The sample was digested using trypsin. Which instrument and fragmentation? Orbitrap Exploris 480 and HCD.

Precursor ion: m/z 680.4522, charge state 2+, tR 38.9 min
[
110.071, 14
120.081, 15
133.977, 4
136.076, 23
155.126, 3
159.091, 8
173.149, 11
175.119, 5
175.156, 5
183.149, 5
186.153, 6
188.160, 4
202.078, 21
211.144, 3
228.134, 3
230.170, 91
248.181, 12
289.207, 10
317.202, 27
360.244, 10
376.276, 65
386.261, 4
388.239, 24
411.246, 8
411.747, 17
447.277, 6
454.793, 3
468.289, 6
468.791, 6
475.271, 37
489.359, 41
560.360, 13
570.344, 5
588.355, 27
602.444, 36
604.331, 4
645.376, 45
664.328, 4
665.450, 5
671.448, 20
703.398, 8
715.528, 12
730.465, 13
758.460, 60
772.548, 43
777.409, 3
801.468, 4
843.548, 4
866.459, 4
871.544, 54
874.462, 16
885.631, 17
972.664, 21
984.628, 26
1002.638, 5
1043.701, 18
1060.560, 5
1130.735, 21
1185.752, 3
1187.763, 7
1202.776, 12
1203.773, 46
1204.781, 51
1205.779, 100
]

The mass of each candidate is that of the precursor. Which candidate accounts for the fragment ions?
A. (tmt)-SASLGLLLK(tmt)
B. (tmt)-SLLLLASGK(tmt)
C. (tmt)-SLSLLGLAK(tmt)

A, i.e. (tmt)-SASLGLLLK(tmt). Count the b and y ions that match: 16 for A, 4 for B and 4 for C.

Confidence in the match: almost certain, 99%
Assigned peaks:
ion	m/z
whole tag	230.170
a1+	289.207
b1+	317.202
a2+	360.244
y1+	376.276
b2+	388.239
a3+	447.277
b3+	475.271
y2+	489.359
a4+	560.360
b4-H2O+	570.344
b4+	588.355
y3+	602.444
b5+	645.376
precursor-H2O++	671.448
y4+	715.528
a6+	730.465
b6+	758.460
y5+	772.548
a7+	843.548
b7+	871.544
y6+	885.631
y7+	972.664
b8+	984.628
y8+	1043.701